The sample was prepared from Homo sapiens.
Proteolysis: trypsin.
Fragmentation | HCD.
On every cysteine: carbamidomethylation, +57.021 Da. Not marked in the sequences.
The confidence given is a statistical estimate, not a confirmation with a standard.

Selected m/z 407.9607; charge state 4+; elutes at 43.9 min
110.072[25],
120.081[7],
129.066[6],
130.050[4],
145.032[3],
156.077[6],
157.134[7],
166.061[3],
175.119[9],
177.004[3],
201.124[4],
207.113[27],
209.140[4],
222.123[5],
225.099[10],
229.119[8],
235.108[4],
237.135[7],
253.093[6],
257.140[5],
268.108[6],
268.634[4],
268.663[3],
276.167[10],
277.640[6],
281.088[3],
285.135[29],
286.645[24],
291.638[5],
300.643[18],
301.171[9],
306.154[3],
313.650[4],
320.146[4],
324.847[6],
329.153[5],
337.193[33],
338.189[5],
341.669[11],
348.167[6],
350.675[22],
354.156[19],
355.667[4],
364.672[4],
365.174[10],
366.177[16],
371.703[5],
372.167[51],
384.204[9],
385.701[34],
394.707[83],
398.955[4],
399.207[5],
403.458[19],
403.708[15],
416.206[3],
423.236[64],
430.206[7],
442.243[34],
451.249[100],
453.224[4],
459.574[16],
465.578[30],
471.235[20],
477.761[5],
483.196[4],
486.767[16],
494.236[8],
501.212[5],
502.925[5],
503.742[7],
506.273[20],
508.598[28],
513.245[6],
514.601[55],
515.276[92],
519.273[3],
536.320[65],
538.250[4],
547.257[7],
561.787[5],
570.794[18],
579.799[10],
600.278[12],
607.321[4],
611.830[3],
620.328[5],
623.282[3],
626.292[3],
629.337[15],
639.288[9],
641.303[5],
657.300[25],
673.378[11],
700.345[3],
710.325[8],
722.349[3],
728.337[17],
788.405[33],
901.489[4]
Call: SFHVEGALN(deam)HIFTR
Assignment confidence: 0.99
Elemental formula: C74H109N21O21 | Calculated monoisotopic mass: 1627.8107 Da | Precursor mass error: +1.8 ppm | Matched intensity: 83% | Bonds covered: 13 of 13 | Residues the ladder does not order: none
Peak labels:
y1	175.119
y2	276.167
y3	423.236
y4	536.320
y4(2+)	268.663
y5	673.378
y5(2+)	337.193
y6	788.405
y6(2+)	394.707
y7	901.489
y7(2+)	451.249
y7(3+)	301.171
y8(2+)	486.767
y8(3+)	324.847
y9(2+)	515.276
y10(2+)	579.799
y11(2+)	629.337
y12(3+)	465.578
y13(3+)	514.601
b2	235.108
b3	372.167
b4	471.235
b5	600.278
b5(2+)	300.643
b6	657.300
b6(2+)	329.153
b7	728.337
b7(2+)	364.672
b10(2+)	547.257
b10(3+)	365.174
y6-18(2+)	385.701
y7-18(2+)	442.243
y8-18(2+)	477.761
y9-18(2+)	506.273
y10-18(2+)	570.794
y11-18(2+)	620.328
b3-18	354.156
b4-18	453.224
b5-18(2+)	291.638
b6-18	639.288
b6-18(2+)	320.146
b7-18	710.325
b7-18(2+)	355.667
b10-18(2+)	538.250
a2	207.113
a7	700.345
p-18(4+)	403.458
int. GA	129.066
int. VE-28	201.124
int. HV-28	209.140
int. N(deam)H-28	225.099
int. VE	229.119
int. HV	237.135
int. N(deam)H	253.093
int. FH-28	257.140
int. FH	285.135
int. HVE-18	348.167
int. HVE	366.177
int. FHV	384.204
int. FHVE	513.245
immonium H	110.072
immonium F	120.081
p-18(4+)+i	403.708